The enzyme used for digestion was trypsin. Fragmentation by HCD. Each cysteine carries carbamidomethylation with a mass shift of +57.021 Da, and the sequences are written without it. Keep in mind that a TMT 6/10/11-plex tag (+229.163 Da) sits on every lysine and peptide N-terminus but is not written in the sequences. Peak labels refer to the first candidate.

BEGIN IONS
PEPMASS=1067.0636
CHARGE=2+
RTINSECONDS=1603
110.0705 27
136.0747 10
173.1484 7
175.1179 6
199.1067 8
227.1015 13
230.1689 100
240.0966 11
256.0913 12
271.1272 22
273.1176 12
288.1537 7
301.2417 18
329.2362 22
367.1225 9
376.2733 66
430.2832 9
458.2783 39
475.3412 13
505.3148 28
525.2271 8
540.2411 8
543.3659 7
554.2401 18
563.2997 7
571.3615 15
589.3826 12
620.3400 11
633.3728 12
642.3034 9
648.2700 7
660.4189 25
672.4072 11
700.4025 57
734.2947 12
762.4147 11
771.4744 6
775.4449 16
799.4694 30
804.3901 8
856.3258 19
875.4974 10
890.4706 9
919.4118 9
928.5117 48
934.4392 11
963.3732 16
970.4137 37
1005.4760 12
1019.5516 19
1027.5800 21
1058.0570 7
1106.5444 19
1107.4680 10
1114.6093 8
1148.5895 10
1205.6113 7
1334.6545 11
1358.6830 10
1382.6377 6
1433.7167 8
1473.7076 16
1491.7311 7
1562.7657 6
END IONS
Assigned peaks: 376.2733 y1 +K, 475.3412 y2 +V, 589.3826 y3 +N, 660.4189 y4 +A, 775.4449 y5 +D, 890.4706 y6 +D, 1106.5444 y8 +SE, 1205.6113 y9 +V, 1334.6545 y10 +E, 1433.7167 y11 +V, 1562.7657 y12 +E, 329.2362 b1 +V, 458.2783 b2 +E, 571.3615 b3 +L, 700.4025 b4 +E, 799.4694 b5 +V, 928.5117 b6 +E, 1027.5800 b7 +V, 1114.6093 b8 +S, 1358.6830 b10 +ED, 1473.7076 b11 +D, 301.2417 a1, 430.2832 a2, 543.3659 a3, 672.4072 a4, 771.4744 a5, 1058.0570 parent-H2O^2+, 230.1689 cleaved tag
Candidates, best first:
1. VELEVEVSEDDANVK (firm)
Mods: only the fixed ones
Formula: C86[13C]8H155N19[15N]2O34
Theoretical neutral mass: 2132.1254 Da
Precursor error: -6.0 ppm
Explained intensity: 58%
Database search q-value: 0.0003
Neutral mass: 2132.113 Da
Residues the ladder does not order: none